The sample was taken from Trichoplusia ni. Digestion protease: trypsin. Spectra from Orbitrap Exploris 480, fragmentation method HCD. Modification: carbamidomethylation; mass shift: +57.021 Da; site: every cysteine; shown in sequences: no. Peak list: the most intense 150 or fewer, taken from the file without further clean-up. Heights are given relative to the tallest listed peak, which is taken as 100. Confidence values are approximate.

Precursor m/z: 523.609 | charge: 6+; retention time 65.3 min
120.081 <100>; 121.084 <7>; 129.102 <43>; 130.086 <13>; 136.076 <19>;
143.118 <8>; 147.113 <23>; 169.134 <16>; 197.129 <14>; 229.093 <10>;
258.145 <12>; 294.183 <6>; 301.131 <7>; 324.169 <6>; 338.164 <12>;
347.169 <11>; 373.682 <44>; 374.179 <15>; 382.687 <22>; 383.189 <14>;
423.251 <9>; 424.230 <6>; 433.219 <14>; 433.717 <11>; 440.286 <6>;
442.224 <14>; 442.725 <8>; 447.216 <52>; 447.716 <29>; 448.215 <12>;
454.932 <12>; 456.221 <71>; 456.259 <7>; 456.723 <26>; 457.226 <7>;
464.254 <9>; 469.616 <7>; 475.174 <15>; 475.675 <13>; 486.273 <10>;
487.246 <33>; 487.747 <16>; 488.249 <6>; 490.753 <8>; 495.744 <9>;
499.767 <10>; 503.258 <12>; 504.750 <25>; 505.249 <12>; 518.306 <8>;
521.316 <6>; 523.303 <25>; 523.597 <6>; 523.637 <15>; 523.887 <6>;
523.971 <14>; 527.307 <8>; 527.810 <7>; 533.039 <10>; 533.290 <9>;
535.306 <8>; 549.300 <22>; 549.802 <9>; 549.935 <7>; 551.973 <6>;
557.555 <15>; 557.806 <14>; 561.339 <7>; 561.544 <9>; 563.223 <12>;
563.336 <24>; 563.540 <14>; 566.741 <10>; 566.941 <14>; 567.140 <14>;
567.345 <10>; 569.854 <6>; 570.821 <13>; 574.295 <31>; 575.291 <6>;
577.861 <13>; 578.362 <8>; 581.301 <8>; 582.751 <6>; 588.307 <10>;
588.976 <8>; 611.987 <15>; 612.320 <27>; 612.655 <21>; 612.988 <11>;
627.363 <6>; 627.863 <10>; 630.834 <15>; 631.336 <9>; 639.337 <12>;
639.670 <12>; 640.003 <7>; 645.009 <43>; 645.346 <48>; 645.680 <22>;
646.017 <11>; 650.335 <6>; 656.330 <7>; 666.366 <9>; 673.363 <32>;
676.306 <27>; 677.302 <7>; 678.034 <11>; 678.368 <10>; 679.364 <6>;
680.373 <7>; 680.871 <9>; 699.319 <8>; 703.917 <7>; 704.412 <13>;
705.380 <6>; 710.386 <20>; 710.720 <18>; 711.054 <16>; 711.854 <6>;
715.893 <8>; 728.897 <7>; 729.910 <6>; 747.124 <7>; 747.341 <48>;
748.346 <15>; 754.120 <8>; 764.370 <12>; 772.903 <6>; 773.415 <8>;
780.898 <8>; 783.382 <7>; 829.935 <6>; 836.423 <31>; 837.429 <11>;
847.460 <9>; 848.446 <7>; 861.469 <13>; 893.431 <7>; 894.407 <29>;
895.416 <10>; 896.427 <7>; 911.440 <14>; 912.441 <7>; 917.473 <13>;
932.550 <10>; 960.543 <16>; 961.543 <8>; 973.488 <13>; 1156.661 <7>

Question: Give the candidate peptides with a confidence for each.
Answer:
- QGGAEHLAFPPVVAGGPRATHIHYVANNQK (secure)

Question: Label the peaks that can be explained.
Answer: 120.081: imm(F); 456.221: b9++; 447.216: b9-H2O++; 747.341: b8-NH3+; 645.346: y18+++ iso1; 373.682: b8-H2O++; 645.009: y18+++; 129.102: y1-H2O+; 487.246: y8++; 673.363: y6+; 836.423: y7+; 574.295: y5+; 447.716: b9-H2O++ iso1; 894.407: b9-NH3+; 676.306: b7-NH3+; 612.320: y10++; 456.723: b9++ iso1; 504.750: b10++; 147.113: y1+; 382.687: b8++; 645.680: y18+++ iso2; 710.386: y20+++; 136.076: imm(Y); 710.720: y20+++ iso1; 487.747: y8++ iso1; 169.134: internal PV-CO; 711.054: y20+++ iso2; 374.179: b8-NH3++; 748.346: b8-NH3+ iso1; 611.987: y17+++; 442.224: y11+++; 911.440: b9+; 383.189: b8++ iso1; 197.129: internal PV; 130.086: y1-NH3+; 917.473: y17++; 973.488: y8+; 764.370: b8+; 503.258: y4+; 338.164: b7-H2O++; 258.145: y2-NH3+; 563.223: b6-NH3+; 505.249: b10++ iso1; 448.215: b9-H2O++ iso2; 347.169: b7++; 646.017: y18+++ iso3; 678.034: y19+++; 837.429: y7+ iso1; 678.368: y19+++ iso1; 895.416: b9-NH3+ iso1; 229.093: internal NN; 588.307: y16+++; 495.744: b10-H2O++; 581.301: b18+++; 893.431: b9-H2O+; 457.226: b9++ iso2; 121.084: imm(F) iso1; 912.441: b9+ iso1; 301.131: internal HY; 656.330: y6-NH3+; 294.183: internal PPV; 488.249: y8++ iso2